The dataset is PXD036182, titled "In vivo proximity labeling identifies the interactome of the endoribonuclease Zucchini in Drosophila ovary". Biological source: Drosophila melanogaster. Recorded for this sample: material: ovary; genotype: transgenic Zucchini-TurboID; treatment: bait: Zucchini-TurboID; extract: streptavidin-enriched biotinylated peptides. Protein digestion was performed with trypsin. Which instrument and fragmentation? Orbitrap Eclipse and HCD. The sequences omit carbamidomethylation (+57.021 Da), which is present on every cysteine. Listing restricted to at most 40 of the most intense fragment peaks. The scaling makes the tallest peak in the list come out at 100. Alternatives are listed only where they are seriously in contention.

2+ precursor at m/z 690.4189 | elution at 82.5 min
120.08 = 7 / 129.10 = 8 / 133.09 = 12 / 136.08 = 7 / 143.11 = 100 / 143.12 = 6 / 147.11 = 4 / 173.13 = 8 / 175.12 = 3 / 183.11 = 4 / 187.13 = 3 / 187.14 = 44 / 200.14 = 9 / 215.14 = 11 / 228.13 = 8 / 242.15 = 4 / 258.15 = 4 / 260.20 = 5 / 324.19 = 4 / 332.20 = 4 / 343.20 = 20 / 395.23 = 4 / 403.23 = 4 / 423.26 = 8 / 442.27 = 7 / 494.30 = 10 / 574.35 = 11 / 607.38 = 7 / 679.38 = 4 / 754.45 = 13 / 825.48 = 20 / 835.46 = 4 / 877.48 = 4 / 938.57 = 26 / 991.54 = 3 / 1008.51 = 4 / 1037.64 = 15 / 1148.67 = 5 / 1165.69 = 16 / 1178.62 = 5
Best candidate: TIQVIAFLAYLK
Est. probability: 99%
Could also be: none close
Modified residues: none | Molecular formula: C68H110N14O16 | Precursor mass error: +0.6 ppm | Explained intensity: 59% | Bonds covered: 10 of 11 | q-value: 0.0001 | Protein match: SWI/SNF-related matrix-associated actin-dependent regulator of chromatin subfamily A containing DEAD/H box 1 homolog (Etl1, Q9VL72) | Precursor neutral mass: 1378.823 Da | Residues the ladder does not order: T1-I2
Explained peaks: 120.08: imm F, 129.10: y1-H2O, 136.08: imm Y, 147.11: y1, 187.14: a2, 200.14: int(QV-CO), 215.14: b2, 228.13: int(QV), 242.15: int(IQ), 260.20: y2, 332.20: int(IAF), 343.20: b3, 403.23: int(AFLA), 423.26: y3, 442.27: b4, 494.30: y4, 607.38: y5, 754.45: y6, 825.48: y7, 938.57: y8, 1037.64: y9, 1148.67: y10-NH3, 1165.69: y10